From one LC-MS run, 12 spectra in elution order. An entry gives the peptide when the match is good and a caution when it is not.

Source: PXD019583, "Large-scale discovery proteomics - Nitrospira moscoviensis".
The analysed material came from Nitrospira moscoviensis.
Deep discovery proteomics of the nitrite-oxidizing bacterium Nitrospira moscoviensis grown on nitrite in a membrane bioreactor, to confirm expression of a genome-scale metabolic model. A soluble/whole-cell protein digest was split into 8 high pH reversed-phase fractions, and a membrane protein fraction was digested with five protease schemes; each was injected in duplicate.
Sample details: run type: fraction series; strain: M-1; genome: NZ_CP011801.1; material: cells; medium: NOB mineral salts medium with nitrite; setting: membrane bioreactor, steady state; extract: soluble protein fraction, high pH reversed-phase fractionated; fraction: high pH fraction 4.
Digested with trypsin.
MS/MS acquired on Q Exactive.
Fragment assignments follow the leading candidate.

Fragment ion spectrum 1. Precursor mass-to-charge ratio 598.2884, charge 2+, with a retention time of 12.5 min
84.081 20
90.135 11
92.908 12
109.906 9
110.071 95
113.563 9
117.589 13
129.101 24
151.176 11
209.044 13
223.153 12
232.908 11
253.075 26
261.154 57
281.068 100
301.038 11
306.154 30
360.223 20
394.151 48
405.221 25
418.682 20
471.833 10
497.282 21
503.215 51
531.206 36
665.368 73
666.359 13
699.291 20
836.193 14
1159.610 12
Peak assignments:
281.068 → b2
110.071 → immonium H
665.368 → y7
261.154 → y3
503.215 → a4
394.151 → b3
531.206 → b4
306.154 → internal HPA
253.075 → a2
405.221 → internal PAHV
129.101 → y1-H2O
497.282 → y5
84.081 → immonium K-NH3
418.682 → b7^2
360.223 → y4
Best candidate: C[+39.9949]HLHPAHVGGK
Posterior probability: 75%
Other candidates: other, probability 25%
Measured neutral mass: 1194.562 Da

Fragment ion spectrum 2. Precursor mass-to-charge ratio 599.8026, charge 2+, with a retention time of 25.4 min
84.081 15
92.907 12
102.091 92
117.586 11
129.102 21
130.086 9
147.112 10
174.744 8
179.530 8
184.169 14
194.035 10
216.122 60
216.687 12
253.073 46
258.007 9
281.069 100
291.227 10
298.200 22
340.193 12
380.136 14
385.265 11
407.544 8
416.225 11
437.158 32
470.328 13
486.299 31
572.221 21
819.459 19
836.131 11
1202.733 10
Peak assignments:
281.069 → b2
253.073 → a2
437.158 → b4
486.299 → y4
129.102 → y1-H2O
819.459 → y7
84.081 → immonium K-NH3
380.136 → b3
340.193 → internal PNK
147.112 → y1
130.086 → y1-NH3
Best candidate: C[+39.9949]HVGYLPNKK
Posterior probability: 75%
Other candidates: other, probability 25%
Measured neutral mass: 1197.591 Da

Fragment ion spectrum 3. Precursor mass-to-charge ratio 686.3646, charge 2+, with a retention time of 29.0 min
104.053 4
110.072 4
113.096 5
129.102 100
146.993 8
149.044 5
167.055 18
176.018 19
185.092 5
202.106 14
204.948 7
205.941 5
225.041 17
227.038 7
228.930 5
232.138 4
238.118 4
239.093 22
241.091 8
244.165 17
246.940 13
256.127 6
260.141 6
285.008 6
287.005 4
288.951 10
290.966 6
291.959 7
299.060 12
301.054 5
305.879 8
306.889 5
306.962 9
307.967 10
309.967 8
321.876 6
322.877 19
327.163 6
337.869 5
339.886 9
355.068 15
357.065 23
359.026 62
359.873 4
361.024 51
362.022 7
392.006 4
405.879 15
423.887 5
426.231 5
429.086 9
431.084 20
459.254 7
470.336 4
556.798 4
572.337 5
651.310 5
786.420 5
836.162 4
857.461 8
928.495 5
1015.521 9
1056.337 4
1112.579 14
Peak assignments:
129.102 → y1-H2O
244.165 → y2
1112.579 → y11
857.461 → y8
459.254 → y4
260.141 → b2
928.495 → y9
572.337 → y5
556.798 → y11^2
104.053 → immonium M
Best candidate: MKPSAAVDLSQPK
Posterior probability: 90%
Measured neutral mass: 1370.715 Da
Termini: one end was not made by the enzyme

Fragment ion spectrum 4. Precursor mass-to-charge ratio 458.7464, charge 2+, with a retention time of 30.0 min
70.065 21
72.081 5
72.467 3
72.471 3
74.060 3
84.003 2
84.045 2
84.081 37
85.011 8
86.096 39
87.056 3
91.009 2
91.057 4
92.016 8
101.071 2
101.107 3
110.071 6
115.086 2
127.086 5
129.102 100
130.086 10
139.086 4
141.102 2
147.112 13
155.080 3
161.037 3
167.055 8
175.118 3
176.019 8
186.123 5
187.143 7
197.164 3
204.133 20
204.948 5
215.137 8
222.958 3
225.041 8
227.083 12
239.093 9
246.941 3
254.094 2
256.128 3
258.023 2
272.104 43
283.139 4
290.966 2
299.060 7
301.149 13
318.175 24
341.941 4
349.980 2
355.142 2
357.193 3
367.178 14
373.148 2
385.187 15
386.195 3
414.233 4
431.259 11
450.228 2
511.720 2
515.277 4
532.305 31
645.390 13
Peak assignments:
129.102 → y1-H2O
272.104 → b2
86.096 → immonium L/I
84.081 → immonium K-NH3
532.305 → y5
318.175 → y3
204.133 → y2
385.187 → b3
367.178 → b3-H2O
301.149 → y3-NH3
147.112 → y1
645.390 → y6
431.259 → y4
130.086 → y1-NH3
215.137 → internal IT
187.143 → internal IT-CO
186.123 → y2-H2O
515.277 → y5-NH3
414.233 → y4-NH3
87.056 → immonium N
357.193 → a3
74.060 → immonium T
101.107 → immonium K
254.094 → b2-H2O
Best candidate: C[+39.9949]KITLNGK
Posterior probability: 75%
Other candidates: other, probability 25%
Measured neutral mass: 915.478 Da

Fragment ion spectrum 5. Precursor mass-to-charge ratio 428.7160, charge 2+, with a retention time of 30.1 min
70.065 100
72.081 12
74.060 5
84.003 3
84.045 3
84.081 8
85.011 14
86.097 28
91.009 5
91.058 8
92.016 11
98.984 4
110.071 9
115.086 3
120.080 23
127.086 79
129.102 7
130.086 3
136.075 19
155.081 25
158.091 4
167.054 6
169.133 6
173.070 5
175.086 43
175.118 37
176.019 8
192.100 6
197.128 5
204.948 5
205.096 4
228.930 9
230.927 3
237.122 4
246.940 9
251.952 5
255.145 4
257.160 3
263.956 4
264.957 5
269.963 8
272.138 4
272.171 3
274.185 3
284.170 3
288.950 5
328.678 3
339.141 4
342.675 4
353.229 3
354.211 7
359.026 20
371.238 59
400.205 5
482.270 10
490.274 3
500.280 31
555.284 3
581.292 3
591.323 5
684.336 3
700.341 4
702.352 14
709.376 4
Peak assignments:
70.065 → immonium P
127.086 → a2
371.238 → y3
175.118 → y1
500.280 → y4
155.081 → b2
702.352 → y5
72.081 → immonium V
482.270 → y4-H2O
354.211 → y3-NH3
169.133 → internal PV-CO
197.128 → internal PV
400.205 → y6^2
158.091 → y1-NH3
342.675 → y5-H2O^2
339.141 → b3-H2O
684.336 → y5-H2O
84.045 → immonium E-H2O
274.185 → y2
257.160 → y2-NH3
353.229 → y3-H2O
Best candidate: GPW[+15.9949]EPVR
Posterior probability: 90%
Measured neutral mass: 855.417 Da

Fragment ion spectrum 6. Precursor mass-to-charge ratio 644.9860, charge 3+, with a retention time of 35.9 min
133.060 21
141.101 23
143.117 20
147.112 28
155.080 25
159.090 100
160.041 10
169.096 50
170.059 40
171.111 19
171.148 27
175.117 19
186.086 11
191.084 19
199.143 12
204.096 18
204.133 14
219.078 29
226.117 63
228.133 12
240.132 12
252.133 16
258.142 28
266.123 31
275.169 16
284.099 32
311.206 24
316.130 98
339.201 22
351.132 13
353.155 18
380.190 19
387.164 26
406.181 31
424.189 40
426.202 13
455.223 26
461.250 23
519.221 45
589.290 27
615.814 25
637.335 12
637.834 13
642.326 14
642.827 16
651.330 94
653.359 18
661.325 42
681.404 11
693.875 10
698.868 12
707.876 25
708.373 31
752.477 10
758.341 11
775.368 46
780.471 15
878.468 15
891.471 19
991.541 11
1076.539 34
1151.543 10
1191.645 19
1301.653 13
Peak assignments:
316.130 → internal PAM[+15.9949]
651.330 → b15^2
226.117 → internal APG
519.221 → y6
424.189 → b5
1076.539 → b12
266.123 → b3
708.373 → b16^2 iso1
406.181 → b5-H2O
455.223 → y6-CH4SO
707.876 → b16^2
615.814 → b14^2
339.201 → internal LAPG
133.060 → y2
204.096 → y3
353.155 → b4
642.827 → b15-H2O^2 iso1
642.326 → b15-H2O^2
1301.653 → b15
351.132 → y4
240.132 → internal APA
698.868 → b16-H2O^2
186.086 → y3-H2O
Best candidate: AGHSAPAKGDLAPGAIPAM[+15.9949]AGG
Posterior probability: 90%
Measured neutral mass: 1931.936 Da
Termini: one end was not made by the enzyme

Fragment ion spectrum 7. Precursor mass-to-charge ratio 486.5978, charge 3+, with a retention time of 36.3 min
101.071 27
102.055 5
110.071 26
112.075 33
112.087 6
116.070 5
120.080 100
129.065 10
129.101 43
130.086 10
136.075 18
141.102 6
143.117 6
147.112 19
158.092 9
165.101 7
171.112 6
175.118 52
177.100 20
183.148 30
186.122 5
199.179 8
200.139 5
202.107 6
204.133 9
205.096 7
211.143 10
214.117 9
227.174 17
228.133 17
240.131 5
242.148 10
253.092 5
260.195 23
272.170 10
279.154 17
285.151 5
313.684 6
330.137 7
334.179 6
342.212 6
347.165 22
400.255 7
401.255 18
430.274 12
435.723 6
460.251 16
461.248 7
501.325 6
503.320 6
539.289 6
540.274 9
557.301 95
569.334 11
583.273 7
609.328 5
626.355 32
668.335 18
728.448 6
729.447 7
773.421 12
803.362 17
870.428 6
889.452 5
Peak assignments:
120.080 → immonium F
557.301 → y5
175.118 → y1
626.355 → b6
183.148 → internal PL-CO
101.071 → immonium Q
347.165 → y3
177.100 → internal GF-CO
668.335 → y6-NH3
279.154 → y5^2
228.133 → internal AK[+27.9949]
460.251 → y4
773.421 → b7
569.334 → b5
211.143 → internal PL
214.117 → internal NV
158.092 → y1-NH3
540.274 → y5-NH3
330.137 → y3-NH3
205.096 → internal GF
143.117 → internal VA-CO
539.289 → y5-H2O
171.112 → internal VA
313.684 → b6^2
342.212 → b3
112.087 → immonium R-NH3
334.179 → y6-H2O^2
186.122 → internal NV-CO
889.452 → y8
609.328 → b6-NH3
200.139 → internal AK[+27.9949]-CO
Best candidate: KNVAK[+27.9949]GFQPLGDR
Posterior probability: 90%
Measured neutral mass: 1456.772 Da

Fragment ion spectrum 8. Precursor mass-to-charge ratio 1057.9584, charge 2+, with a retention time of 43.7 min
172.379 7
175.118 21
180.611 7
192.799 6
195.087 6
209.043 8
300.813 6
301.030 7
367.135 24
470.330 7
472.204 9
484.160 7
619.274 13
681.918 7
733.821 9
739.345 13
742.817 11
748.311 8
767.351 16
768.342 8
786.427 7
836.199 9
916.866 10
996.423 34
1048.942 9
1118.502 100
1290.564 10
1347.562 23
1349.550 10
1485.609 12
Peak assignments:
1118.502 → y9
996.423 → b10
367.135 → internal HGGD
1347.562 → y12
175.118 → y1
767.351 → b7
619.274 → y4
742.817 → y13^2
1290.564 → y11
1048.942 → precursor-NH3^2
472.204 → y3
733.821 → y13-H2O^2
748.311 → y5
484.160 → internal C[+57.0215]GEH
195.087 → internal HG
Best candidate: LGIC[+57.0215]GEHGGDPSSVEFC[+57.0215]HR with an M+1 precursor
Posterior probability: 90%
Measured neutral mass: 2113.902 Da (M+1 peak)

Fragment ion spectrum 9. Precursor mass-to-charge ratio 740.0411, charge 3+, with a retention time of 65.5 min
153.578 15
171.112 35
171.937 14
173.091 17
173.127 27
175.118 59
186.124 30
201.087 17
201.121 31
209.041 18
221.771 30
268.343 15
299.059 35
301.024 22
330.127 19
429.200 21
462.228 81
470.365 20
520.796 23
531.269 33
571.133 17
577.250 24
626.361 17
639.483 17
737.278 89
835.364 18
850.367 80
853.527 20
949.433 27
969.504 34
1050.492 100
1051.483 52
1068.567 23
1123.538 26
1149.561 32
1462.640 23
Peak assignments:
1050.492 → y9
737.278 → y6
462.228 → y4
850.367 → y7
175.118 → y1
171.112 → b2
969.504 → b10
1149.561 → y10
201.121 → internal VT
186.124 → internal GK
173.127 → internal VT-CO
949.433 → y8
577.250 → y5
1068.567 → b11
429.200 → b4
330.127 → internal AEE
201.087 → internal AE
173.091 → internal AE-CO
Best candidate: VAEELGAGKNVVTVLC[+57.0215]DTGER with an M+1 precursor
Posterior probability: 99%
Measured neutral mass: 2217.101 Da (M+1 peak)

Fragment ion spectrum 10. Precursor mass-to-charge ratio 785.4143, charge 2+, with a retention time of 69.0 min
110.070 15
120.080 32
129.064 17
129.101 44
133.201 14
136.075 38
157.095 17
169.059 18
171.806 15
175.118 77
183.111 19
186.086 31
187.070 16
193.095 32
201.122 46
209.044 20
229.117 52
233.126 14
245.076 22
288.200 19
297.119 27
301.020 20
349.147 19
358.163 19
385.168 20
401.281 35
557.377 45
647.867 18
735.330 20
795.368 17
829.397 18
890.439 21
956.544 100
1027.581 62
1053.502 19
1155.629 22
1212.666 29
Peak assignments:
956.544 → y9
175.118 → y1
1027.581 → y10
229.117 → b2
201.122 → a2
557.377 → y5
129.101 → internal GV-CO
401.281 → y3
186.086 → internal GQ
1212.666 → y12
245.076 → internal DE
1155.629 → y11
358.163 → b3
288.200 → y2
169.059 → internal EG-H2O
157.095 → internal GV
129.064 → internal AG
187.070 → internal EG
Best candidate: LDEGQAGDNIGVLLR
Posterior probability: 99%
Measured neutral mass: 1568.814 Da
Termini: one end was not made by the enzyme

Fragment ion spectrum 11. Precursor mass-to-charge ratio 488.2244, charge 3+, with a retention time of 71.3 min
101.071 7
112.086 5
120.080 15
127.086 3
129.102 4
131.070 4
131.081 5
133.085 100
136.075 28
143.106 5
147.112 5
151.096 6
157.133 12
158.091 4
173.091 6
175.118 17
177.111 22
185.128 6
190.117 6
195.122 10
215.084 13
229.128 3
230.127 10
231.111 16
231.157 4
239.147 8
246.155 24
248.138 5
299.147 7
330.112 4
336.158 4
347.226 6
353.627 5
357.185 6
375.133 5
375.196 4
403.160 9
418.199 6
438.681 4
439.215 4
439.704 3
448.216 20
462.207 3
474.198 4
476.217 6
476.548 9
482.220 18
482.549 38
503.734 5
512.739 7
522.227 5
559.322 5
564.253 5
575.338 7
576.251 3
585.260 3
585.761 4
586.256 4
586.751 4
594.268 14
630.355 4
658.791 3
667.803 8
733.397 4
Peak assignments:
482.549 → precursor-NH3^3
136.075 → immonium Y
246.155 → y2
482.220 → precursor-H2O^3
175.118 → y1
120.080 → immonium F
594.268 → y11^2
667.803 → y12^2
101.071 → a1
512.739 → y10^2
357.185 → y3-H2O
503.734 → y10-H2O^2
248.138 → a2
559.322 → y5
112.086 → immonium R-NH3
158.091 → y1-NH3
630.355 → y6
585.761 → y11-NH3^2
375.196 → y3
229.128 → y2-NH3
658.791 → y12-H2O^2
585.260 → y11-H2O^2
Best candidate: QFYEGAVAALEAR and a calcium ion in place of two protons (+37.947 Da), position not fixed by the fragments
Posterior probability: 90%
Measured neutral mass: 1461.651 Da

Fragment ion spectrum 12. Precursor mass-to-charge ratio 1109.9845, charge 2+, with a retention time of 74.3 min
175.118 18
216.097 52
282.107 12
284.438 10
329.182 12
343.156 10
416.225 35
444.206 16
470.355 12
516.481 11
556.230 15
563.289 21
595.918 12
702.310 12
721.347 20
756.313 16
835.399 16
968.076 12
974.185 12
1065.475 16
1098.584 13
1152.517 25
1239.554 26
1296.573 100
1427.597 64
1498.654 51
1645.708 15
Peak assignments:
1296.573 → y13
1427.597 → y14
216.097 → b2
1498.654 → y15
416.225 → y4
1239.554 → y12
1152.517 → y11
563.289 → y5
721.347 → y7
175.118 → y1
835.399 → y8
444.206 → b4
1065.475 → y10
556.230 → b5-NH3
1645.708 → y16
329.182 → b3
702.310 → b6-H2O
Best candidate: TNLDEFAMGSSTENSAFGPSR with an M+1 precursor
Posterior probability: 99%
Measured neutral mass: 2217.954 Da (M+1 peak)